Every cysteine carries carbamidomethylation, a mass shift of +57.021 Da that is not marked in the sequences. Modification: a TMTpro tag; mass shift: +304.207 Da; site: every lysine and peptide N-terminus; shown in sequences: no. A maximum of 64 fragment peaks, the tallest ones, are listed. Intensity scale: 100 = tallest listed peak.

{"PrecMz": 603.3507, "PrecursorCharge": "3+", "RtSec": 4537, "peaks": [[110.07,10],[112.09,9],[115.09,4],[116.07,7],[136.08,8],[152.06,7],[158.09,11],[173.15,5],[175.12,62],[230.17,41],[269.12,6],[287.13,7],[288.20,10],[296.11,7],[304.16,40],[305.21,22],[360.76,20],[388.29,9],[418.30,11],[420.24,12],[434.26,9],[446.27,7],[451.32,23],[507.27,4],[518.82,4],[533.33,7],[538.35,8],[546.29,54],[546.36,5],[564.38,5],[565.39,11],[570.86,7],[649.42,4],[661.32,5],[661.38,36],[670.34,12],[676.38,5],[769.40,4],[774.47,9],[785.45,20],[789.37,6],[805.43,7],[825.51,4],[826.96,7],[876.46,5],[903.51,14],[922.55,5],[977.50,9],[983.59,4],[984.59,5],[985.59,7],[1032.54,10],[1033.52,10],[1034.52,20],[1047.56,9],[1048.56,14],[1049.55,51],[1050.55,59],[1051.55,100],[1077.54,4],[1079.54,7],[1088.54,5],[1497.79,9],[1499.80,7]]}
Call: EIEEAPDIRK
Posterior probability: 0.90
Runners-up: none
PTMs: only the fixed ones | Order taken from the database: I2-E3, P6-D7, I8-R9
Fragment annotation: 112.09 (imm(R-17)), 305.21 (cleaved tag), 360.76 (y3^2+), 434.26 (b1), 451.32 (y1), 676.38 (b3), 805.43 (b4), 876.46 (b5), 1088.54 (b7)

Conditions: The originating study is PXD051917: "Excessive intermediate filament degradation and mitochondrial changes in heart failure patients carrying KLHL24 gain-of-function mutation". Sampled organism(s): Homo sapiens. Enzyme: trypsin. How were the spectra acquired? On Orbitrap Exploris 480, using HCD.